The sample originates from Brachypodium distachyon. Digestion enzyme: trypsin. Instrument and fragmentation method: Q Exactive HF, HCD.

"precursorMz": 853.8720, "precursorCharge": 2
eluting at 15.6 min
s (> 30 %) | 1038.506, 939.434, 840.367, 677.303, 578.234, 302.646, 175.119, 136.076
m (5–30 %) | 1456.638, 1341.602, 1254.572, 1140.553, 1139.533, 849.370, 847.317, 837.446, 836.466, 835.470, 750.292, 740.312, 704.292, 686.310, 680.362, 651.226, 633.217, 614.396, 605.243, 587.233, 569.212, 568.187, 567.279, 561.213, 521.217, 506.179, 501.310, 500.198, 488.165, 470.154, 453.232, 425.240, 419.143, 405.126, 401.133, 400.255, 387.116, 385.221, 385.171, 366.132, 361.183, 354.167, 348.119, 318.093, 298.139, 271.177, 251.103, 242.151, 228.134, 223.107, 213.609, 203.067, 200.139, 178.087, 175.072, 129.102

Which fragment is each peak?
y1 = 175.119, y3 = 361.183, y4 = 521.217, y5 = 578.234, y6 = 677.303, y7 = 840.367, y8 = 939.434, y9 = 1038.506, y11 = 1254.572, y12 = 1341.602, y13 = 1456.638, b2 = 251.103, b3 = 366.132, b5 = 568.187, y5-NH3 = 561.213, b3-H2O = 348.119, b6-H2O = 651.226, b7-H2O = 750.292, b8-H2O = 849.370, a2 = 223.107, internal SN[+0.9840]-CO = 175.072, internal SN[+0.9840] = 203.067, internal N[+0.9840]SD = 318.093, internal SN[+0.9840]SD = 405.126, internal N[+0.9840]SDT = 419.143, immonium Y = 136.076

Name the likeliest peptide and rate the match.
YSN[+0.9840]SDTVVYVGC[+57.0215]GER
Chance of being right: 99%
Competing matches: n/a